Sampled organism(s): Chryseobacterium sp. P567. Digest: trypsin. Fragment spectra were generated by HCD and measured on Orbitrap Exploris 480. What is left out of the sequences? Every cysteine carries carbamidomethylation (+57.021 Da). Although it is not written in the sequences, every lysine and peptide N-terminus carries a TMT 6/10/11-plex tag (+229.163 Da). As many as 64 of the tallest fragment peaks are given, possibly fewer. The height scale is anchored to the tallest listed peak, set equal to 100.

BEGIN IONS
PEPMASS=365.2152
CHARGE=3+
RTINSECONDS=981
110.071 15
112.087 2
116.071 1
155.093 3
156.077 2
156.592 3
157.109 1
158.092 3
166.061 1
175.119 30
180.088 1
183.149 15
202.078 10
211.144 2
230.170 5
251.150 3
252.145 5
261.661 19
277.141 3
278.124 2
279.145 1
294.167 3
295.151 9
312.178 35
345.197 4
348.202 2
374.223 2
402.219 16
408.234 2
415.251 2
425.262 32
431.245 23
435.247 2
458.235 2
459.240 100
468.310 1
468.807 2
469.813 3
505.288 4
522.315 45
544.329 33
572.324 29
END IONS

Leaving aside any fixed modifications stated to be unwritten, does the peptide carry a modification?
No, none to report.

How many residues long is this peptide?
It has 8 residues.

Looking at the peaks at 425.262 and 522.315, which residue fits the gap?
The difference is 97.053, which corresponds to proline (P), residue mass 97.053.

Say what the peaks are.
110.071 [imm(H)]; 112.087 [imm(R-NH3)]; 156.592 [y2(2+)]; 157.109 [y1-H2O]; 158.092 [y1-NH3]; 175.119 [y1]; 183.149 [int LP-CO]; 211.144 [int LP]; 230.170 [intact tag]; 251.150 [int IH]; 261.661 [y4(2+)]; 294.167 [y2-H2O]; 295.151 [y2-NH3]; 312.178 [y2]; 345.197 [b1]; 348.202 [int PIH]; 374.223 [a2]; 402.219 [b2]; 408.234 [y3-NH3]; 425.262 [y3]; 431.245 [a3]; 459.240 [b3]; 505.288 [y4-NH3]; 522.315 [y4]; 544.329 [a4]; 572.324 [b4]

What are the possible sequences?
DGGLPIHR (firm)